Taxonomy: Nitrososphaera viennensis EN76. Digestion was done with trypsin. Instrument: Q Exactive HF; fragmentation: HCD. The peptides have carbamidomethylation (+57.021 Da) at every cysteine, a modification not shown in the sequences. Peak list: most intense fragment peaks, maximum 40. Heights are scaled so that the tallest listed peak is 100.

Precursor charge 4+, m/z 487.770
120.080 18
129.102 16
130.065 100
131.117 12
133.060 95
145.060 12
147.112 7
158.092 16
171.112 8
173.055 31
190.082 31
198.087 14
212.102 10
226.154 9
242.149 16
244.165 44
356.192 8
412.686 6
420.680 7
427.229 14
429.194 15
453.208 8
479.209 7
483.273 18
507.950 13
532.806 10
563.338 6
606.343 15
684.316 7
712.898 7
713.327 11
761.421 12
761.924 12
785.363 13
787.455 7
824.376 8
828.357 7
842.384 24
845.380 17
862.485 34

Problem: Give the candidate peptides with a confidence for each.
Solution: IQNAPNVFVHEEVKVPK (confidence 99%)

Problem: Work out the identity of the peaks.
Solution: 244.165 = y2, 483.273 = y8^2, 120.080 = immonium F, 129.102 = y1-H2O, 242.149 = b2, 606.343 = y10^2, 427.229 = b4, 507.950 = y13^3, 761.924 = y13^2 isotope, 761.421 = y13^2, 532.806 = y9^2, 226.154 = y2-H2O, 356.192 = b3, 147.112 = y1, 712.898 = y12^2

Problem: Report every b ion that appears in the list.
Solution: b2, b3 and b4.

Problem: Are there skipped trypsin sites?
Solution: Yes, 1: after K14.

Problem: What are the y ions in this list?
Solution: y1, y2, y8, y9, y10, y12 and y13.